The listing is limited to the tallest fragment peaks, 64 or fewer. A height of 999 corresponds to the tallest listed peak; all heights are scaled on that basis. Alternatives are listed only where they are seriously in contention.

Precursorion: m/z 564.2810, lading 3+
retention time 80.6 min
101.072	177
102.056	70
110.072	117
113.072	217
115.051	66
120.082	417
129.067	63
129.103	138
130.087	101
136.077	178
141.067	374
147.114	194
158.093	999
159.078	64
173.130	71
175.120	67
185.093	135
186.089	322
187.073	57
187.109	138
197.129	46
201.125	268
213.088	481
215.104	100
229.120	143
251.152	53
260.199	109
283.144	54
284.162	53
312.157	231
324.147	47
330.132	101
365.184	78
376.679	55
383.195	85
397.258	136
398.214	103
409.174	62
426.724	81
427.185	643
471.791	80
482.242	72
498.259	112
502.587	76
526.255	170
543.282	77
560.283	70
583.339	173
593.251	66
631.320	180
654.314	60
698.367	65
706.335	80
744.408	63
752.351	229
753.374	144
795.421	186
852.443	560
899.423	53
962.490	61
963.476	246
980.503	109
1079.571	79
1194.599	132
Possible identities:
1. NAPDVDVQGPDWHLK, probability 99%
Mods: none
Calculated mass: 1689.8111 Da
Error: +6.0 ppm
Share of listed intensity explained: 67%
Backbone bonds with an ion: 12 of 14
Protein's organism: Homo sapiens
Measured neutral mass: 1689.821 Da
Order taken from the database: N1-A2, D4-V5
Explained peaks: Q immonium at 101.07; H immonium at 110.07; y1-H2O at 129.10; y1-NH3 at 130.09; y1 at 147.11; a2 at 158.09; int(PD-CO) at 185.09; b2 at 186.09; int(DV-CO) at 187.11; int(PD) at 213.09; int(DV) at 215.10; int(HL) at 251.15; y2 at 260.20; b3 at 283.14; int(PDV) at 312.16; int(WH) at 324.15; int(DVD) at 330.13; int(APDV) at 383.20; y3 at 397.26; y6(2+) at 398.21; y7(2+) at 426.72; int(PDVD) at 427.19; y8-NH3(2+) at 482.24; y13(3+) at 502.59; int(PDVDV) at 526.26; y4 at 583.34; int(PDVDVQ) at 654.31; y5 at 698.37; y13(2+) at 753.37; y6 at 795.42; y7 at 852.44; y8-H2O at 962.49; y8-NH3 at 963.48; y8 at 980.50; y9 at 1079.57; y10 at 1194.60

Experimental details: Sampled organism(s): Homo sapiens. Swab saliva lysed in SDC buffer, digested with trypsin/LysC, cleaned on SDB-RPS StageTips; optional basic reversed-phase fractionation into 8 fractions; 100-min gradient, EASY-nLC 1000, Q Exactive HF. Sample conditions: material: saliva; clinical group: healthy; fraction: 3. Precursors were fragmented using HCD.